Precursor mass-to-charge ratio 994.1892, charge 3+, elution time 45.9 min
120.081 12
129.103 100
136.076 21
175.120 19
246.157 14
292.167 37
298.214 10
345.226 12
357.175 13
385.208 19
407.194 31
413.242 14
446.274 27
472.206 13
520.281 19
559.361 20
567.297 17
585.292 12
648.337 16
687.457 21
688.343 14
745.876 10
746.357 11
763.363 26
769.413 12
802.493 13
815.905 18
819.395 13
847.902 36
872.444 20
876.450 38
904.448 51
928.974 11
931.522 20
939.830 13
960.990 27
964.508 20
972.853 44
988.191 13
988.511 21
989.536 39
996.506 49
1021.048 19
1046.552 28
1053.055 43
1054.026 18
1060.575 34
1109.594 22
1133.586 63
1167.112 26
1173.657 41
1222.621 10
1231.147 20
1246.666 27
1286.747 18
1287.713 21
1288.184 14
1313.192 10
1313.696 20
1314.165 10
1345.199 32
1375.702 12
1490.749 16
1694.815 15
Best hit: YKDLQDIIAILGM[Oxidation]DELSDEDKLTVAR (confident, 99%)
Modifications: oxidation on M13 | Elemental formula: C129H214N32O46S | Precursor error: +11.6 ppm | Bonds covered: 25 of 25 | Source protein: ATP synthase subunit beta (atpD, Q72E04) | Protein's organism: Nitratidesulfovibrio vulgaris | Measured neutral mass: 2979.546 Da | Stretches of unproven order: none
Peak identities:
y1	175.120
y2	246.157
y3	345.226
y4	446.274
y5	559.361
y6	687.457
y7	802.493
y8	931.522
y9	1046.552
y10	1133.586
y10++	567.297
y11	1246.666
y12	1375.702
y13	1490.749
y13++	745.876
y14++	819.395
y15	1694.815
y15++	847.902
y16++	904.448
y17++	960.990
y18++	996.506
y19++	1053.055
y20++	1109.594
y21++	1167.112
y22++	1231.147
y24++	1345.199
y25+++	939.830
b2	292.167
b3	407.194
b4	520.281
b5	648.337
b6	763.363
b7	876.450
b8	989.536
b9	1060.575
b10	1173.657
b11	1286.747
y15-CH4SO++	815.905
y16-CH4SO++	872.444
y18-CH4SO++	964.508
y19-CH4SO++	1021.048
y22-NH3++	1222.621
y24-CH4SO++	1313.192
precursor-CH4SO+++	972.853
precursor-H2O+++	988.191
precursor-NH3+++	988.511
int IIA	298.214
int DIIA	413.242
int DLQD	472.206
Y immonium	136.076
y24-CH4SO++ M+1	1313.696

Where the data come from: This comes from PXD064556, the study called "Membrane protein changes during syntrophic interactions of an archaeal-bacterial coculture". Species in the dataset: Nitratidesulfovibrio vulgaris str. Hildenborough and Methanococcus maripaludis S2. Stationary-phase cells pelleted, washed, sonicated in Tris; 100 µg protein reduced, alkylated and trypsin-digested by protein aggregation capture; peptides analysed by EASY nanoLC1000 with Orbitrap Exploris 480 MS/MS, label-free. Experimental condition: material: whole cells; medium: CCMA medium, anaerobic, 37 °C; time: stationary phase. The protease here was trypsin. The instrument in this experiment was Orbitrap Exploris 480; ions were fragmented by HCD.